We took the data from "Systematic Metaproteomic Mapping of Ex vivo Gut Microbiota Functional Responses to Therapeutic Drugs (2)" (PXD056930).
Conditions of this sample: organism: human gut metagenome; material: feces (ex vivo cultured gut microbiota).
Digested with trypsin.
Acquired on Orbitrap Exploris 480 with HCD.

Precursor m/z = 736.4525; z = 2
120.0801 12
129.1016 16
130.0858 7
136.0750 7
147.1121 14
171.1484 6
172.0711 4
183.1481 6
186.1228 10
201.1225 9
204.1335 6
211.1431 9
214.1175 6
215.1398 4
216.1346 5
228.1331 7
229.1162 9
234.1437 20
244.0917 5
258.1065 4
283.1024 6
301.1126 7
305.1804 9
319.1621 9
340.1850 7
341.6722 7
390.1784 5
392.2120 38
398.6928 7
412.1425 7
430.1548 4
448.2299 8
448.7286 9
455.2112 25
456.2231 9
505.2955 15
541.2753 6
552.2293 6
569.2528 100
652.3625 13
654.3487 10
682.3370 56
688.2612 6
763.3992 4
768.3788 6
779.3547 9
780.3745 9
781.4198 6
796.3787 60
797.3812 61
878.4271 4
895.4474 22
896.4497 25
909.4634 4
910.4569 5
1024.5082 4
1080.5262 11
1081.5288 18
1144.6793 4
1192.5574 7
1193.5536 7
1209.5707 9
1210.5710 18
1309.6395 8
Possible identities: {"ITIFSARPGIVIGK": "90%"}
Chemical formula: C69H118N18O17; Theoretical neutral mass: 1470.8922 Da; Precursor mass error: -1.2 ppm; Explained intensity: 9%; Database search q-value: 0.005; Measured neutral mass: 1470.890 Da
Peak assignments: {"120.0801": "Imm-F", "129.1016": "y1-H2O", "130.0858": "y1-NH3", "147.1121": "y1", "186.1228": "y2-H2O", "204.1335": "y2", "215.1398": "b2", "1144.6793": "y11"}